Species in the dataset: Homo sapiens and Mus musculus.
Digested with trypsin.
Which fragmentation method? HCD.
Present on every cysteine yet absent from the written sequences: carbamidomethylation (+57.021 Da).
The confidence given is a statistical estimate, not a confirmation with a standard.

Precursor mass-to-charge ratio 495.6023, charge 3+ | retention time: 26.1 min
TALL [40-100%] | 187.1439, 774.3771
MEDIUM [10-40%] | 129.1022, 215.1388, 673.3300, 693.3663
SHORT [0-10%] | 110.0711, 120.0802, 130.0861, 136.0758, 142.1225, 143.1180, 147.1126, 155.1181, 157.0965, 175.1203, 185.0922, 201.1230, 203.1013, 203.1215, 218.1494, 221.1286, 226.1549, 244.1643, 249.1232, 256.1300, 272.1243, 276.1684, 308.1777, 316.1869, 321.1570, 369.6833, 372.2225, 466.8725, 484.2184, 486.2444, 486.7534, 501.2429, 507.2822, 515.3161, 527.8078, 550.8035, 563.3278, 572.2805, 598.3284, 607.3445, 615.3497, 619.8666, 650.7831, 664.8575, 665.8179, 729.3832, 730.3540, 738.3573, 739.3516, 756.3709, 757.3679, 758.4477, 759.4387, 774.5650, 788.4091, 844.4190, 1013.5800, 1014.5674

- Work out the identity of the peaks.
  147.1126 → y1 +K
218.1494 → y2 +A
788.4091 → y7
507.2822 → y9++ +PK
550.8035 → y10++ +S
607.3445 → y11++ +L
664.8575 → y12++ +D
693.3663 → y13++ +G
157.0965 → b2 +VG
272.1243 → b3 +D
130.0861 → y1-NH3
201.1230 → y2-NH3
598.3284 → y11-H2O++
129.1022 → a2

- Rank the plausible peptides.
  VGDLSPKQEEALAK, 0.99

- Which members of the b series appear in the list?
  b2 and b3.